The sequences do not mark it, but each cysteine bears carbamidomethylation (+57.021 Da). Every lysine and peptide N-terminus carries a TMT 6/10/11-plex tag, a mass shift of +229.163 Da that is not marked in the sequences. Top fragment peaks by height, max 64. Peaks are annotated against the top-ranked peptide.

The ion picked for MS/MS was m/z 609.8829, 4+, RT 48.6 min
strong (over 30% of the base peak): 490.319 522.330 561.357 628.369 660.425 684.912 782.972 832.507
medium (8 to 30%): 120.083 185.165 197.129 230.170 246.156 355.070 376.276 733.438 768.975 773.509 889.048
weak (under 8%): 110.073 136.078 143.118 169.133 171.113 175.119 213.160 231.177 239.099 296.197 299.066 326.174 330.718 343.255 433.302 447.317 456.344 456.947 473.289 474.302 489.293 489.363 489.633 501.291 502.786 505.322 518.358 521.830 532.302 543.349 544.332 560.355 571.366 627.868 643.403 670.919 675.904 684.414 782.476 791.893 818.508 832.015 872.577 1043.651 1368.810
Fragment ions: y1 at 376.276, y2 at 490.319, y3 at 561.357, y4 at 660.425, y4²⁺ at 330.718, y5 at 773.509, y6 at 872.577, b1 at 343.255, b2 at 456.344, b3 at 571.366, b5 at 1043.651, b5²⁺ at 522.330, b7²⁺ at 628.369, b8 at 1368.810, b8²⁺ at 684.912, b9²⁺ at 733.438, b10²⁺ at 782.972, b11²⁺ at 832.507, b12²⁺ at 889.048, y2-NH3 at 473.289, y3-H2O at 543.349, y3-NH3 at 544.332, y4-NH3 at 643.403, b8-H2O²⁺ at 675.904, internal-VA-CO at 143.118, internal-PV-CO at 169.133, internal-VA at 171.113, internal-VI-CO at 185.165, internal-PV at 197.129, internal-VI at 213.160, internal-PVV at 296.197, internal-PDL at 326.174, cleaved tag at 230.170
Matches:
1. LLDKDPDLPVVIVANK, probability 0.99
Modifications: only the fixed ones; Molecular formula: C104[13C]12H197N22[15N]3O30; Calculated mass: 2435.4972 Da; Intensity explained: 85%; From protein: ADP-ribosylation factor like GTPase 10 (Arl10, A0A8I6AS90); Position in protein: 203-218; Organism: Rattus norvegicus; Residues the ladder does not order: K4-D5, P6-D7

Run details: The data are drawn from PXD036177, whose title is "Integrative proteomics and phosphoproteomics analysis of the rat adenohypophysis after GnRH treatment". Material from Rattus norvegicus was analysed. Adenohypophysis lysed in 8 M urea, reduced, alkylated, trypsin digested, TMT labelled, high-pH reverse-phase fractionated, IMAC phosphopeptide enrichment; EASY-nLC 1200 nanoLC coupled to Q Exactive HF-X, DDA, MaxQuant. Conditions of this sample: material: adenohypophysis; multiplexed conditions: negative control and GnRH (gonadorelin) treated. Protease for the digest: trypsin. Acquired with HCD fragmentation.